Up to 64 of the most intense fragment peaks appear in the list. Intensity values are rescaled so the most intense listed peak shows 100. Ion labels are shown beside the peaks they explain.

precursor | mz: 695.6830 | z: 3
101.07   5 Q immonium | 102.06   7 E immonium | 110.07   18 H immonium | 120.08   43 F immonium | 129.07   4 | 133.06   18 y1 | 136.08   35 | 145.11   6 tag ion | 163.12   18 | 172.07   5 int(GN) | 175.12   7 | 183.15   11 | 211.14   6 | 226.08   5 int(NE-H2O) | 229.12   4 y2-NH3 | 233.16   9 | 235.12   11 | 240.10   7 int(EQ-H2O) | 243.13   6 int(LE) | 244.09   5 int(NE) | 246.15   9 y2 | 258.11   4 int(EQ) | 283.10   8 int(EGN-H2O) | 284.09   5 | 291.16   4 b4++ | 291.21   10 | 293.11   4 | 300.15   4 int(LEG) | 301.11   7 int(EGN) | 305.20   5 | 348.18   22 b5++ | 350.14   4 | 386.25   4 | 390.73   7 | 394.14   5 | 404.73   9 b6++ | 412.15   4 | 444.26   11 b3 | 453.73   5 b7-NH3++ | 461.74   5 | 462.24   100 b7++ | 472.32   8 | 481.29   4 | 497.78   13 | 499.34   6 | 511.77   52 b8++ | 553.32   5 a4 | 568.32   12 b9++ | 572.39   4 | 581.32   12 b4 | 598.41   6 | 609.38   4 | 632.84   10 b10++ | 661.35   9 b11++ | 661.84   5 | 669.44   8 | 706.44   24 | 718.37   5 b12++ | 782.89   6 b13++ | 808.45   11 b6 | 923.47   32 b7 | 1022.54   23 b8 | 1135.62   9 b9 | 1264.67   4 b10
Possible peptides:
* (+144.10)-LGEHNIDVLEGNEQFIN (prob. 0.99)
PTMs: an iTRAQ 4-plex tag on the N-terminus; Elemental formula: C88[13C]3H141N24[15N]O31; Theoretical neutral mass: 2084.0296 Da; Explained intensity: 68%; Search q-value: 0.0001; Protein: Trypsin (P00761); Residues: 58-74; Observed mass: 2084.027 Da

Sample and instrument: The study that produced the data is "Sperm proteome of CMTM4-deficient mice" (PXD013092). Sample from Mus musculus. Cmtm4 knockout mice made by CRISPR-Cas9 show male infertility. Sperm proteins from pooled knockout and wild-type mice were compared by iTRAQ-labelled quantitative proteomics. Sample details: material: sperm; itraq mix: Cmtm4 knockout and wild type. Digestion: trypsin. Instrument for these spectra: Q Exactive.